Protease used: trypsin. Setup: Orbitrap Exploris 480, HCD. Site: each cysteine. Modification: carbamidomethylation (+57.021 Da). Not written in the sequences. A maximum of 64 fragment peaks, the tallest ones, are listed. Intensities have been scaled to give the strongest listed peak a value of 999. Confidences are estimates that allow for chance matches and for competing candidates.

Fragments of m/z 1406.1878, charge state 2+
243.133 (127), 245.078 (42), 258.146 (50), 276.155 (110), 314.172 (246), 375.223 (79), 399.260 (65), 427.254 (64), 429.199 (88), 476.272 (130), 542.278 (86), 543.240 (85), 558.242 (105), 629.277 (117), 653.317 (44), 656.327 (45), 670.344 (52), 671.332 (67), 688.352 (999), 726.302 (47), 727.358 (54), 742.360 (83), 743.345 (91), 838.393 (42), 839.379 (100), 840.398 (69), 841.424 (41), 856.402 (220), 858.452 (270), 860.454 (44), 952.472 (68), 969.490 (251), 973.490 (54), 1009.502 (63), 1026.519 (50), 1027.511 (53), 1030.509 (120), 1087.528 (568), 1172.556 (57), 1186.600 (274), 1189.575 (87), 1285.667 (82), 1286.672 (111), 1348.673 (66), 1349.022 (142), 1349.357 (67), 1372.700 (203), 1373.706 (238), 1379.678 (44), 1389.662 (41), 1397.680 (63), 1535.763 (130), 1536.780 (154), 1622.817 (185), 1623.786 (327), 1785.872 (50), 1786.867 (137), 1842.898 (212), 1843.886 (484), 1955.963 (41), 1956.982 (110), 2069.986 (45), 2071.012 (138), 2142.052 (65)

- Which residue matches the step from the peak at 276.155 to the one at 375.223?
  The distance between the peaks is 99.068, which fits the residue mass of valine (V), 99.068.

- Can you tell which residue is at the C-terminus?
  Lysine (K)

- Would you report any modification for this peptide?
  No modification to report.

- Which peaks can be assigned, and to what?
  276.155 [y2+], 375.223 [y3+], 476.272 [y4+], 688.352 [y6+], 858.452 [y8+], 973.490 [y9+], 1030.509 [y10+], 1087.528 [y11+], 1186.600 [y12+], 1285.667 [y13+], 1372.700 [y14+], 1535.763 [y15+], 1622.817 [y16+], 1785.872 [y17+], 1842.898 [y18+], 1955.963 [y19+], 2069.986 [y20+], 243.133 [b2+], 314.172 [b3+], 427.254 [b4+], 542.278 [b5+], 671.332 [b6+], 742.360 [b7+], 856.402 [b8+], 969.490 [b9+], 1026.519 [b10+], 1189.575 [b11+], 258.146 [y2-H2O+], 670.344 [y6-H2O+], 841.424 [y8-NH3+], 653.317 [b6-H2O+], 838.393 [b8-H2O+], 839.379 [b8-NH3+], 952.472 [b9-NH3+], 1009.502 [b10-NH3+], 1172.556 [b11-NH3+], 399.260 [a4+], 1397.680 [p-NH3++], 245.078 [int DE], 429.199 [int EAID], 1286.672 [y13+ isotope], 1373.706 [y14+ isotope]

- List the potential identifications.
  IEAIDEANLGYSYSVVGGDGLPDTVEK (near certain)

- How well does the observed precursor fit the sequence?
  Theoretical m/z 1406.1822; mass error +4.0 ppm.

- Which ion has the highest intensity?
  m/z 688.352 is assigned as y6+, that is, the last 6 residues (PDTVEK), charge 1+.

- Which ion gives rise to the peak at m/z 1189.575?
  The signal at m/z 1189.575 is annotated b11+: the first 11 residues (IEAIDEANLGY), charge 1+.